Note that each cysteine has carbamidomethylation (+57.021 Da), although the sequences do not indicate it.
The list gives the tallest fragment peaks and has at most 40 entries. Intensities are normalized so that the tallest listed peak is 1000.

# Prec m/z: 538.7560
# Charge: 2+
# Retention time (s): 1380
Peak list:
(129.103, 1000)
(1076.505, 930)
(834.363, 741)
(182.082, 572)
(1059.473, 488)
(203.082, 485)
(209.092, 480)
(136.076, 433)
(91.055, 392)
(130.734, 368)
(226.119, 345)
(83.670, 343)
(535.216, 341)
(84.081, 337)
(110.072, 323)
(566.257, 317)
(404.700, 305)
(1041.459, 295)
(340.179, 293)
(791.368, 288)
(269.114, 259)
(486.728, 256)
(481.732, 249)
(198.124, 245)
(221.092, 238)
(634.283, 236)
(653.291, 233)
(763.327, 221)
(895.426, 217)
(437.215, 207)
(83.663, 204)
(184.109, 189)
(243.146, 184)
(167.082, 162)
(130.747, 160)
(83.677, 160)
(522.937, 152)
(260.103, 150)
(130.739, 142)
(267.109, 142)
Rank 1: NKAEVHESY (confident)
PTMs: none; Formula: C46H69N13O17; Theoretical neutral mass: 1075.4934 Da; Precursor error: +3.7 ppm; Explained intensity: 50%; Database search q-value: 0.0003; Taxon: Homo sapiens
Annotated peaks: y1 = 182.08; y2 = 269.11; y4 = 535.22; y5 = 634.28; y6 = 763.33; y7 = 834.36; y8^2+ = 481.73; b2 = 243.15; b6^2+ = 340.18; b7^2+ = 404.70; b8 = 895.43; b2-17 = 226.12; b7-17 = 791.37; precursor = 1076.51; AEVH internal = 437.22; immonium K-17 = 84.08; immonium H = 110.07; immonium Y = 136.08

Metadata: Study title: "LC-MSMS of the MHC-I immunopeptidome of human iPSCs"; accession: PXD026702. The sample derives from Homo sapiens. The peptides were measured without protease digestion. Instrument for these spectra: Q Exactive HF.